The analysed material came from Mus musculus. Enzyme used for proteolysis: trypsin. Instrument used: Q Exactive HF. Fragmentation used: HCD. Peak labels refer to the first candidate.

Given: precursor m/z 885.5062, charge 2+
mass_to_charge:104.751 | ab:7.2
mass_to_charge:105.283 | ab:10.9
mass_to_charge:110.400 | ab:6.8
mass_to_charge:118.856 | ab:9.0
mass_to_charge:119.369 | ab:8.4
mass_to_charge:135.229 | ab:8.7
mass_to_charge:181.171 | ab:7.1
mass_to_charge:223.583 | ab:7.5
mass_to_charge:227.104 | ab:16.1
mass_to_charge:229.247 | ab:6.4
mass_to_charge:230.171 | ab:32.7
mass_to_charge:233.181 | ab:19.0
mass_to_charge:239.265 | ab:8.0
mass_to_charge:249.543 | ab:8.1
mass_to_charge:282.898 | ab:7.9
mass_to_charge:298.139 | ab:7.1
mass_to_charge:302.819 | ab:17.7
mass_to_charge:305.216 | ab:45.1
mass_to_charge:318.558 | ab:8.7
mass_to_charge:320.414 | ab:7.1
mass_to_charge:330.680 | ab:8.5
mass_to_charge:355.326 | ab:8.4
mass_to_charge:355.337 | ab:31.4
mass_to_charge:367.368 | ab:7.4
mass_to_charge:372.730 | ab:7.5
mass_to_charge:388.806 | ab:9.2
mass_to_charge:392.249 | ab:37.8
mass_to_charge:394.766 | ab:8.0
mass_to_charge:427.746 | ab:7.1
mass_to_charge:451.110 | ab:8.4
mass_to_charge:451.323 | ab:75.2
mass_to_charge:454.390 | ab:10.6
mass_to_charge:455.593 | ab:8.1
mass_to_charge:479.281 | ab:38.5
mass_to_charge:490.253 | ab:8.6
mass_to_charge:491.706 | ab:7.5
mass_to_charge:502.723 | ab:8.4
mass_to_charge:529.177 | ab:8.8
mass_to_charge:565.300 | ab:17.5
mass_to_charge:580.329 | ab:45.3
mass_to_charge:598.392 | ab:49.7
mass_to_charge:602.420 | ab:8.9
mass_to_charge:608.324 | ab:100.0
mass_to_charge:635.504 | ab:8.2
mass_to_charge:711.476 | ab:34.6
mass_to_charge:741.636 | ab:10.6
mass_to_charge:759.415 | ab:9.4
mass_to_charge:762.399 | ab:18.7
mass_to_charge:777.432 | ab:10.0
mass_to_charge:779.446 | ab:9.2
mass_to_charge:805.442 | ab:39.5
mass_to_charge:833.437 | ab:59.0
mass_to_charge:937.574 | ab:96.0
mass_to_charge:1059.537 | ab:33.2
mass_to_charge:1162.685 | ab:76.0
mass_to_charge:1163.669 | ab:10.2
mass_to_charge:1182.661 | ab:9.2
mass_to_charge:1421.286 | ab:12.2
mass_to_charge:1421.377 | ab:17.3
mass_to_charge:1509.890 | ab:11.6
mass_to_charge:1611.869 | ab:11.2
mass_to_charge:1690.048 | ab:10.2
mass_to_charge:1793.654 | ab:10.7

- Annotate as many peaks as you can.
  {"internal EP": 227.104, "internal APE": 298.139, "cleaved tag": 305.216, "b1": 392.249, "y1": 451.323, "b2": 479.281, "internal PGAPEI": 565.300, "a3": 580.329, "y2": 598.392, "b3": 608.324, "y3": 711.476, "b5": 762.399, "a6": 805.442, "b6": 833.437, "y5": 937.574, "b8": 1059.537, "y8": 1162.685}

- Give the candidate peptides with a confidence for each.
  [TMTpro]-SSEPGAPEIFK[TMTpro]
Probability: 0.99
Other possibilities: -

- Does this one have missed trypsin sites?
  None present.

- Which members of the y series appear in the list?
  y1, y2, y3, y5 and y8.

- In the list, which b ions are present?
  b1, b2, b3, b5, b6 and b8.

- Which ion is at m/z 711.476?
  The ion y3 gives the peak at m/z 711.476; it corresponds to the last 3 residues (IFK), charge 1+.